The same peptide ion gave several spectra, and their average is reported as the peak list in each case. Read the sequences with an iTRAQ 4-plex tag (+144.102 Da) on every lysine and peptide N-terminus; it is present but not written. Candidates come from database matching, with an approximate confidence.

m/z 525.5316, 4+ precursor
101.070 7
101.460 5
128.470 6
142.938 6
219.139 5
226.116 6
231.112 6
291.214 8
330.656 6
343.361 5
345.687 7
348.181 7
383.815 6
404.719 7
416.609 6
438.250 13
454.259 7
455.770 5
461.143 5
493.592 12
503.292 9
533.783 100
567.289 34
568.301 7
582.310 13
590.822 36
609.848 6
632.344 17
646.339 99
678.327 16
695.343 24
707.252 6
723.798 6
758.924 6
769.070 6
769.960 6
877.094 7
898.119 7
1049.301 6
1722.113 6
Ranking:
- LTLSHPSDAPQIQEM(+15.99)K - 0.90
PTMs: oxidation on M15
Chemical formula: C85[13C]6H151N23[15N]2O29S
Cleavages seen: 7 of 15
Stretches of unproven order: L1-A9
Ion assignments:
101.070 7 imm Q
101.460 5 n/a
128.470 6 n/a
142.938 6 n/a
219.139 5 n/a
226.116 6 internal PQ
231.112 6 n/a
291.214 8 y1
330.656 6 n/a
343.361 5 n/a
345.687 7 n/a
348.181 7 y4 2+
383.815 6 n/a
404.719 7 y5 2+
416.609 6 n/a
438.250 13 y2
454.259 7 n/a
455.770 5 n/a
461.143 5 n/a
493.592 12 n/a
503.292 9 y3-CH4SO
533.783 100 b9 2+
567.289 34 y3
568.301 7 y3 13C
582.310 13 b10 2+
590.822 36 n/a
609.848 6 n/a
632.344 17 n/a
646.339 99 b11 2+
678.327 16 y4-NH3
695.343 24 y4
707.252 6 n/a
723.798 6 n/a
758.924 6 n/a
769.070 6 n/a
769.960 6 n/a
877.094 7 n/a
898.119 7 n/a
1049.301 6 n/a
1722.113 6 n/a

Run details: The biological material was derived from Plasmodium falciparum. Acquired with HCD fragmentation.